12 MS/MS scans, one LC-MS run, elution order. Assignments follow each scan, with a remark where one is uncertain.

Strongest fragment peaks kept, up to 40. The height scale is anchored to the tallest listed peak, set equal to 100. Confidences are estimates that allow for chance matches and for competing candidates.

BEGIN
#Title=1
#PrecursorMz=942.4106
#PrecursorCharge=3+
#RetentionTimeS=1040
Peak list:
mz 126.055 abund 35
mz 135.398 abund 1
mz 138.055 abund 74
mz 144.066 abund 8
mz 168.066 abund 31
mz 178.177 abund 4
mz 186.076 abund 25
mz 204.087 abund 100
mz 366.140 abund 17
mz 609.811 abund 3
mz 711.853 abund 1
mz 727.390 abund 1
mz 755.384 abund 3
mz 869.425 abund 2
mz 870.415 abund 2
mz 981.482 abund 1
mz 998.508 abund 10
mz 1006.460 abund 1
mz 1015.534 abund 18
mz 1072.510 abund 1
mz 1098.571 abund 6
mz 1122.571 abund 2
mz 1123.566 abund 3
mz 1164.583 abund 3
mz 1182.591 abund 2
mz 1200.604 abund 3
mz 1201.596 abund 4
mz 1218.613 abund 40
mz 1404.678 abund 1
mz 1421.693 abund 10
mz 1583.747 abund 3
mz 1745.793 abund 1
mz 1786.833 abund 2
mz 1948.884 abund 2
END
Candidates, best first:
1) VIYQNHNK with an N-glycan of about 1810 Da, composition not settled - 0.90
Explained peaks:
  138.055 HexNAc fragment
  144.066 HexNAc fragment
  168.066 HexNAc-2H2O
  186.076 HexNAc-H2O
  204.087 HexNAc
  366.140 HexHexNAc
  609.811 Y1++
  727.390 a6
  755.384 b6
  869.425 b7
  1015.534 Y0
  1218.613 Y1
  1421.693 Y2
  1583.747 Y3
  1745.793 Y4

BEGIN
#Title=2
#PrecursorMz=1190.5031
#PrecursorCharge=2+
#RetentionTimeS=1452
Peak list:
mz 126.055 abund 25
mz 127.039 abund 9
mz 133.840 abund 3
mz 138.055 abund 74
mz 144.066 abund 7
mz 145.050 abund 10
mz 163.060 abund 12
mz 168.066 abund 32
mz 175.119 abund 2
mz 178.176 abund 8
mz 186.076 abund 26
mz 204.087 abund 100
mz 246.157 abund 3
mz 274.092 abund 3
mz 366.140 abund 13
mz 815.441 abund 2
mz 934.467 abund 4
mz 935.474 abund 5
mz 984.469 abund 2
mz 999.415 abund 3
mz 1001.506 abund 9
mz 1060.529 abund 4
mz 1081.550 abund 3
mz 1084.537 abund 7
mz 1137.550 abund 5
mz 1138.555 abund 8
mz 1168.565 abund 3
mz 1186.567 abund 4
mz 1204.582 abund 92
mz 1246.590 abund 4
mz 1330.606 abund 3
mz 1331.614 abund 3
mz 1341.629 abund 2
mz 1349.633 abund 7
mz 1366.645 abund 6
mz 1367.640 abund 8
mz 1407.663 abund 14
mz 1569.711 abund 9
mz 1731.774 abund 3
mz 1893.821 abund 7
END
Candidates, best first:
1) GSPANVTEAR, glycosylated (about 1378 Da of glycan, composition uncertain) - 0.90
Explained peaks:
  138.055 HexNAc fragment
  144.066 HexNAc fragment
  168.066 HexNAc-2H2O
  175.119 y1
  186.076 HexNAc-H2O
  204.087 HexNAc
  246.157 y2
  366.140 HexHexNAc
  1001.506 Y0
  1204.582 Y1
  1407.663 Y2
  1569.711 Y3
  1731.774 Y4
  1893.821 Y5

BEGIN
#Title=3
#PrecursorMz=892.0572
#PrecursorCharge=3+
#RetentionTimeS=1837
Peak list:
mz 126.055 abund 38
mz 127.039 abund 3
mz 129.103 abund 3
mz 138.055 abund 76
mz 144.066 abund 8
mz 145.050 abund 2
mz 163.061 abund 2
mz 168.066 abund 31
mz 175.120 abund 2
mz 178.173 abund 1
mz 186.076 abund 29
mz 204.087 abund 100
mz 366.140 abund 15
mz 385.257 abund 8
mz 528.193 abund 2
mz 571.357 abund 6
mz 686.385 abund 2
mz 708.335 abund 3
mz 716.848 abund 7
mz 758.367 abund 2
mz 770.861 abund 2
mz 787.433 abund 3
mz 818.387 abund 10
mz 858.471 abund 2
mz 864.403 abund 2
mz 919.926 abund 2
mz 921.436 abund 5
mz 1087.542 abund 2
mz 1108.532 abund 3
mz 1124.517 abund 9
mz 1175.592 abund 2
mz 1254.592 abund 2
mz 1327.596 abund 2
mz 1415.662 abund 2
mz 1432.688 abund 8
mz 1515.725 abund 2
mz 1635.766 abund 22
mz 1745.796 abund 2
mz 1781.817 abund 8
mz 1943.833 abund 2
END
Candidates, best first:
1) GC[+57.0215]KDN[+1241.4545]ATDSVPLR - 0.90
Explained peaks:
  138.055 HexNAc fragment
  144.066 HexNAc fragment
  168.066 HexNAc-2H2O
  175.120 y1
  186.076 HexNAc-H2O
  204.087 HexNAc
  366.140 HexHexNAc
  385.257 y3
  528.193 Hex2HexNAc
  571.357 y5
  686.385 y6
  716.848 Y0++
  787.433 y7
  818.387 Y1++
  858.471 y8
  919.926 Y2++
  1087.542 y10
  1432.688 Y0
  1635.766 Y1
  1781.817 Y1+Fuc

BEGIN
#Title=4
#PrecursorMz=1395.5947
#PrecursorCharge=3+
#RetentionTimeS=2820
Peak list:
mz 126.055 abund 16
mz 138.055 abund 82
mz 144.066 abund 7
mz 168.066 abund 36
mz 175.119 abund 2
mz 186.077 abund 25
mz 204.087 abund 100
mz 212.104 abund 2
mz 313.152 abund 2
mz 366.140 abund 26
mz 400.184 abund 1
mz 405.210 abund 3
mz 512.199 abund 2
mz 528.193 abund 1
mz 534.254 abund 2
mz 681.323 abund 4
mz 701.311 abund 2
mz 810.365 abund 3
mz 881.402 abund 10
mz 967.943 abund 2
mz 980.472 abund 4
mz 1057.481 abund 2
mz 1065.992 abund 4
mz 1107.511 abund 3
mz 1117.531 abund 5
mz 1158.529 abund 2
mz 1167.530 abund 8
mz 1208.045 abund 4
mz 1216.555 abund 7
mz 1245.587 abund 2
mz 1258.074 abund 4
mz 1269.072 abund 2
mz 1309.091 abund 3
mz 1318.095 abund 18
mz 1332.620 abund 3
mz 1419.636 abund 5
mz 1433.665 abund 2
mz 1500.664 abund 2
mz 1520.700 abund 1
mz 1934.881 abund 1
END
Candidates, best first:
1) SDVPNTSPNSTSQHVAEFETER, glycosylated (about 1753 Da of glycan, composition uncertain) - 0.90
Explained peaks:
  138.055 HexNAc fragment
  144.066 HexNAc fragment
  168.066 HexNAc-2H2O
  175.119 y1
  186.077 HexNAc-H2O
  204.087 HexNAc
  212.104 internal PN
  313.152 internal PNT
  366.140 HexHexNAc
  400.184 internal PNTS
  405.210 y3
  512.199 HexHexNAcFuc
  528.193 Hex2HexNAc
  534.254 y4
  681.323 y5
  701.311 b7
  810.365 y6
  881.402 y7
  980.472 y8
  1057.481 y19-NH3++
  1065.992 y19++
  1117.531 y9
  1216.555 Y0++
  1245.587 y10
  1318.095 Y1++
  1332.620 y11
  1419.636 Y2++
  1433.665 y12
  1500.664 Y3++
  1520.700 y13

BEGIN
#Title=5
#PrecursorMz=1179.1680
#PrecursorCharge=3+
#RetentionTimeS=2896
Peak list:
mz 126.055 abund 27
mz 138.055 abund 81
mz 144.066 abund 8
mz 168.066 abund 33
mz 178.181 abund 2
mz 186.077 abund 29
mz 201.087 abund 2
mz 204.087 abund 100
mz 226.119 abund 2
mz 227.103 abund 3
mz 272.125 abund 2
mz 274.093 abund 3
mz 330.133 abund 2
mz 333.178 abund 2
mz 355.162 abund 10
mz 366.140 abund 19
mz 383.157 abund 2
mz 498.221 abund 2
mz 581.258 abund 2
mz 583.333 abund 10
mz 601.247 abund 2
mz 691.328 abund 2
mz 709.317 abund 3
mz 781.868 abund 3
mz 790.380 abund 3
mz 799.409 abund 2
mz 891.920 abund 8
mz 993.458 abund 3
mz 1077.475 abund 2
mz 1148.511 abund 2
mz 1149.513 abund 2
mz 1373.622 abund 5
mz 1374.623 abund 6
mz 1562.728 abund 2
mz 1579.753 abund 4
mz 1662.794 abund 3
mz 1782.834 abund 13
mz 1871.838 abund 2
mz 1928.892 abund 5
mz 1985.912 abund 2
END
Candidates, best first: no peptide assigned

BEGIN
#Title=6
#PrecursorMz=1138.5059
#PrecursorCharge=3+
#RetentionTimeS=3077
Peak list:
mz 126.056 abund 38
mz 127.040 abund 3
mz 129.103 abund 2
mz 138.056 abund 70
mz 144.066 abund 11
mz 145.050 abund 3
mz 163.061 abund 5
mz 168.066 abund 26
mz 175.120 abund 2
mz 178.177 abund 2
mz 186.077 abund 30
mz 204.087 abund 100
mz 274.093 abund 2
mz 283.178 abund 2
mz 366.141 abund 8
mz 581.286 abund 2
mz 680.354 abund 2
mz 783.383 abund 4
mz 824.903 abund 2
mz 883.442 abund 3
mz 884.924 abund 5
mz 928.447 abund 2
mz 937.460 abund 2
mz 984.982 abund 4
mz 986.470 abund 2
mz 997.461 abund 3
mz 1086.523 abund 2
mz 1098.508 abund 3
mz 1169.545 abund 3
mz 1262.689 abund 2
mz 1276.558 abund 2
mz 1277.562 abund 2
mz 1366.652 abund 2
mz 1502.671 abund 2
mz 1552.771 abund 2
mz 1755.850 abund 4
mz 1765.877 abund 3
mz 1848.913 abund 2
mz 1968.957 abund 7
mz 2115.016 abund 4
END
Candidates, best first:
1) ISPGKN[+1647.6132]ATGMEVGWYR - 0.90
Explained peaks:
  138.056 HexNAc fragment
  144.066 HexNAc fragment
  168.066 HexNAc-2H2O
  175.120 y1
  186.077 HexNAc-H2O
  204.087 HexNAc
  283.178 internal PGK
  366.141 HexHexNAc
  581.286 y4
  680.354 y5
  783.383 y14++
  883.442 Y0++
  984.982 Y1++
  997.461 y8
  1086.523 b11
  1098.508 y9
  1169.545 y10
  1765.877 Y0
  1968.957 Y1
  2115.016 Y1+Fuc

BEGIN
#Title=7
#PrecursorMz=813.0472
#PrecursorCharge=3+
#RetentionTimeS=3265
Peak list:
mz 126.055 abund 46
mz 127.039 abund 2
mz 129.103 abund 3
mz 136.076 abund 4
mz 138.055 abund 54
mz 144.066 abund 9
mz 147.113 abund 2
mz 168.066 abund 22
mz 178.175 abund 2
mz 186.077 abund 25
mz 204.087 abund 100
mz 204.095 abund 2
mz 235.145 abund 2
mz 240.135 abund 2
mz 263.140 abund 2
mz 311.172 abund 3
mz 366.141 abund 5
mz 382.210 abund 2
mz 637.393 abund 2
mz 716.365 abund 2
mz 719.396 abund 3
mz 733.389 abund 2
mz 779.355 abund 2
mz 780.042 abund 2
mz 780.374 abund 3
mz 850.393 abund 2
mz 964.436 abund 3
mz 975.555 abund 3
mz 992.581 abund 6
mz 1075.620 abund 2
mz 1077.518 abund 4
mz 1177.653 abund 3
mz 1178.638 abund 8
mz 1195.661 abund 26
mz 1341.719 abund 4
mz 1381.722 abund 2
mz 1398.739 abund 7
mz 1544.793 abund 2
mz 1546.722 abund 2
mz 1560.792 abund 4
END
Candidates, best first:
1) QN[+1444.5339]ITYLLK - 0.90
Explained peaks:
  129.103 y1-H2O
  136.076 Imm-Y
  138.055 HexNAc fragment
  144.066 HexNAc fragment
  147.113 y1
  168.066 HexNAc-2H2O
  186.077 HexNAc-H2O
  204.087 HexNAc
  366.141 HexHexNAc
  637.393 y5
  716.365 b6-NH3
  733.389 b6
  992.581 Y0
  1195.661 Y1
  1341.719 Y1+Fuc
  1398.739 Y2
  1544.793 Y2+Fuc
  1560.792 Y3

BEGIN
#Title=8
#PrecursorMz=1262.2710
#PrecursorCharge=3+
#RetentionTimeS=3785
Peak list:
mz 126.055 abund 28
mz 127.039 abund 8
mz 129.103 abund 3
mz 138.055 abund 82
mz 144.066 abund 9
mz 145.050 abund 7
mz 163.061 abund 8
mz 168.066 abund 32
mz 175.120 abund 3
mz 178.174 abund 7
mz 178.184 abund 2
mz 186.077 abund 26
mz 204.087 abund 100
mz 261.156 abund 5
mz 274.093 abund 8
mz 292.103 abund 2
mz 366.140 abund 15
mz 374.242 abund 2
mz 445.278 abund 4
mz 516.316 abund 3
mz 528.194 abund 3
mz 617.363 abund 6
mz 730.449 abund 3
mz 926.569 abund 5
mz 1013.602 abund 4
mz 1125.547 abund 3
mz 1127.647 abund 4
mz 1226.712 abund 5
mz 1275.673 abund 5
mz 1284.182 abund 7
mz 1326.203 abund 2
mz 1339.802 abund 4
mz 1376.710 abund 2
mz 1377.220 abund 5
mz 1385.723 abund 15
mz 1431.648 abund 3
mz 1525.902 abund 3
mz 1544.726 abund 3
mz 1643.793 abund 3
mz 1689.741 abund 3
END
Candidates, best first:
1) LGTEAMSTNHSVIVNSPVITAAINK plus an N-glycan near 1216 Da; its composition is open, taking the precursor as the M+1 isotope peak - 0.90
Explained peaks:
  129.103 y1-H2O
  138.055 HexNAc fragment
  144.066 HexNAc fragment
  168.066 HexNAc-2H2O
  186.077 HexNAc-H2O
  204.087 HexNAc
  261.156 y2
  366.140 HexHexNAc
  374.242 y3
  445.278 y4
  516.316 y5
  528.194 Hex2HexNAc
  617.363 y6
  730.449 y7
  926.569 y9
  1013.602 y10
  1127.647 y11
  1226.712 y12
  1284.182 Y0++
  1339.802 y13
  1385.723 Y1++
  1525.902 y15

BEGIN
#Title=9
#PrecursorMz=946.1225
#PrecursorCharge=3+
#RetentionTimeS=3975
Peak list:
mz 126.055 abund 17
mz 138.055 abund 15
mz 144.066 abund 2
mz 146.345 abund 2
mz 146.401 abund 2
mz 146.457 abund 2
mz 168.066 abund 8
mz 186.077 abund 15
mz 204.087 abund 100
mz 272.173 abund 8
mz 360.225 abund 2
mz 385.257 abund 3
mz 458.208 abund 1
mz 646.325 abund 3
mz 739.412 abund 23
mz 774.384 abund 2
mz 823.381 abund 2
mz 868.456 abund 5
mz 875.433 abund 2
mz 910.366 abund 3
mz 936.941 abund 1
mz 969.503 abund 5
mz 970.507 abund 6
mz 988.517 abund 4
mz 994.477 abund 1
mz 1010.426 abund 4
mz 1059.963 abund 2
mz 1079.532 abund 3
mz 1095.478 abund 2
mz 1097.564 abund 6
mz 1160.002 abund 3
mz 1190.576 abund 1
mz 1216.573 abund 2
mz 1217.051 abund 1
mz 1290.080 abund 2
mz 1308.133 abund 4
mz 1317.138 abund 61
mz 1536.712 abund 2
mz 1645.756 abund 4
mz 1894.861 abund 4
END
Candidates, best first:
1) AMSSVGIQTISDC[+57.0215]SVQTEPEQLPR + O-linked sugar of composition HexNAc1 (+203.079 Da) (site open) - 0.90
Explained peaks:
  138.055 HexNAc fragment
  144.066 HexNAc fragment
  168.066 HexNAc-2H2O
  186.077 HexNAc-H2O
  204.087 HexNAc
  272.173 y2
  385.257 y3
  458.208 b5-H2O
  646.325 b7
  739.412 y6
  774.384 b8
  823.381 y14++
  868.456 y7
  875.433 b9
  969.503 y8
  970.507 b10-H2O
  988.517 b10
  994.477 y17++
  1079.532 y19++
  1097.564 y9
  1190.576 b12
  1317.138 Y0++
  1536.712 b15
  1645.756 y14
  1894.861 b18

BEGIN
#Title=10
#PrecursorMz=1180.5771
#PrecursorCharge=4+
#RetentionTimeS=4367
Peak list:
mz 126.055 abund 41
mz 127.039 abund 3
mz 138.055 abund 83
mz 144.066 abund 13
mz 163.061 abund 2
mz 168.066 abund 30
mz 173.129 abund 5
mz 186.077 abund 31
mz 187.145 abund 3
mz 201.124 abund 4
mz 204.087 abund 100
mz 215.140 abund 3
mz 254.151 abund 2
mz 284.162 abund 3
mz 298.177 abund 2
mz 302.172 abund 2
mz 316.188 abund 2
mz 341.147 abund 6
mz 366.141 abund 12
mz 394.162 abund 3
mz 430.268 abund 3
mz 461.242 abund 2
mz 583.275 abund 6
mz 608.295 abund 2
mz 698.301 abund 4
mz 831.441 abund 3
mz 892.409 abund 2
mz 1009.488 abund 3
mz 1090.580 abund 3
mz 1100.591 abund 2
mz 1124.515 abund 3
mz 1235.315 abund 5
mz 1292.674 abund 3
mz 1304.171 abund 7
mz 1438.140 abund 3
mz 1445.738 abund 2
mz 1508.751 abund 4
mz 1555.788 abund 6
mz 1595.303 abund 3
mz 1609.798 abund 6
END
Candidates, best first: none found

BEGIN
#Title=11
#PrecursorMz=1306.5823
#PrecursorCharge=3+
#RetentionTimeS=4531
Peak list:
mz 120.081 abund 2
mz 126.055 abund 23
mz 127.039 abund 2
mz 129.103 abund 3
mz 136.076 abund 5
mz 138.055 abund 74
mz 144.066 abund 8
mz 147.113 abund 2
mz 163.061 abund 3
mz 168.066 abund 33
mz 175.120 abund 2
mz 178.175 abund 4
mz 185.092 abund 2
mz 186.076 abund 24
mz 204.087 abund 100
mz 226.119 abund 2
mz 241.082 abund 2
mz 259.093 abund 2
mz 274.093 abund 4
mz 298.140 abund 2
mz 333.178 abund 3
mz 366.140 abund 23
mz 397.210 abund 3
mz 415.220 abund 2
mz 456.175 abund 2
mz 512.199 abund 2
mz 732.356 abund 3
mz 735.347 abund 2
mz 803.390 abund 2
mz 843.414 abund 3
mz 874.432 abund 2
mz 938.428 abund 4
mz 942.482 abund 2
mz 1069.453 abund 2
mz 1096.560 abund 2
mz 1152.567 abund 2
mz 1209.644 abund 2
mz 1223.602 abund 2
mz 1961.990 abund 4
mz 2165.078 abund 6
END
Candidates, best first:
1) DVTVIEGEVATISC[+57.0215]QVNK with an N-glycan of about 1956 Da, composition not settled - 0.90
Explained peaks:
  129.103 y1-H2O
  138.055 HexNAc fragment
  144.066 HexNAc fragment
  147.113 y1
  168.066 HexNAc-2H2O
  186.076 HexNAc-H2O
  204.087 HexNAc
  298.140 b3-H2O
  366.140 HexHexNAc
  397.210 b4-H2O
  415.220 b4
  512.199 HexHexNAcFuc
  735.347 y6
  843.414 b8
  942.482 b9
  1096.560 b11-H2O
  1209.644 b12-H2O
  1961.990 Y0
  2165.078 Y1

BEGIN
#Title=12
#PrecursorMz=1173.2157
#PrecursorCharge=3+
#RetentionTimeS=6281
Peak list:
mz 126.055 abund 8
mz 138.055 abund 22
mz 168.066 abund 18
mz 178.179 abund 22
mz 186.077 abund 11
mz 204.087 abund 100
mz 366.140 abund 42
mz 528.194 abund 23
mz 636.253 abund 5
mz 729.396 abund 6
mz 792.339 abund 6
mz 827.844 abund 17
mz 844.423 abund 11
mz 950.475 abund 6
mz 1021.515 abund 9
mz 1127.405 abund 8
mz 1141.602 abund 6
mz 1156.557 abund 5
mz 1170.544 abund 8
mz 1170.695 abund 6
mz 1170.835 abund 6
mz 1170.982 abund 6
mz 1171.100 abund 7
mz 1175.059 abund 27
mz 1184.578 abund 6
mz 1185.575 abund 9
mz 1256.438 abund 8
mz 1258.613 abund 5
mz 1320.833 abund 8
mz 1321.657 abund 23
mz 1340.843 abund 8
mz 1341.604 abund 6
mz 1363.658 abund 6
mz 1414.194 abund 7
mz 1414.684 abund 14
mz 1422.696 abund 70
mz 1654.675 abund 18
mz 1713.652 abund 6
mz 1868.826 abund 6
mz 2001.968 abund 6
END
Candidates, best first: unidentified

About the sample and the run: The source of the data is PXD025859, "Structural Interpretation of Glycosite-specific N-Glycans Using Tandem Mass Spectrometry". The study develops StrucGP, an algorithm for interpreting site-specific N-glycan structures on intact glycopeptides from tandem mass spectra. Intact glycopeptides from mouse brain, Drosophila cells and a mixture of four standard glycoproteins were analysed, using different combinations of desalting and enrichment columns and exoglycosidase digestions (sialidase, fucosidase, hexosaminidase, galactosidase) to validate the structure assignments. Sample conditions: organism: Mus musculus; material: brain; treatment: untreated; extract: MAX glycopeptide enrichment. The digesting enzyme was trypsin. The fragmentation method was HCD, and the measurements were made on Orbitrap Fusion Lumos.